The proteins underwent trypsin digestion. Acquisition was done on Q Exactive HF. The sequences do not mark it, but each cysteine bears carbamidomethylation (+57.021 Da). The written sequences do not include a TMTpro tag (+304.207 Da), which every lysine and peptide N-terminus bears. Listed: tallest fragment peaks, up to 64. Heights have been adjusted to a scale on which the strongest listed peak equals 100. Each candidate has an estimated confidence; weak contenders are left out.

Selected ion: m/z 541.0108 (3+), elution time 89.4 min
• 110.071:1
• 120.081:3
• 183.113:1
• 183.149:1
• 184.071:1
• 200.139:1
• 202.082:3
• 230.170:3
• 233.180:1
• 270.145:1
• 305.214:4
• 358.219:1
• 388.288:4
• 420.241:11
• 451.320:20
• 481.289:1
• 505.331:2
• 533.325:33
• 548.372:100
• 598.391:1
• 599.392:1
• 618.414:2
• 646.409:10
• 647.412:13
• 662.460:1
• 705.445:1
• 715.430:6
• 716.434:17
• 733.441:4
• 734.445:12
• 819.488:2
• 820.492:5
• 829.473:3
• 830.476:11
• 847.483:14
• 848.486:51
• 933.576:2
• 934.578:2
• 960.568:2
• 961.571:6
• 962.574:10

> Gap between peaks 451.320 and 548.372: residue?
gap=97.052; residue=proline (P); residue mass=97.053

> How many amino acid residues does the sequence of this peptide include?
Number of residues: 9.

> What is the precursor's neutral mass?
M = (m/z − 1.00728) × 3 = 1620.011 Da.

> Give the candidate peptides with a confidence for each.
DILSNLIPK, firm, 99%

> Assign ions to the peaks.
ion	m/z
internal SN-H2O	184.07
internal SN	202.08
intact tag	305.21
b1	420.24
y1	451.32
a2	505.33
b2	533.33
y2	548.37
a3	618.41
b3	646.41
a4	705.45
b4-H2O	715.43
b4	733.44
a5	819.49
b5-H2O	829.47
b5	847.48
b6	960.57

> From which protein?
Citrate synthase, mitochondrial (Cs, Q8VHF5), residues 35 to 43 (shared; other genes: 1).

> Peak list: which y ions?
y1 and y2.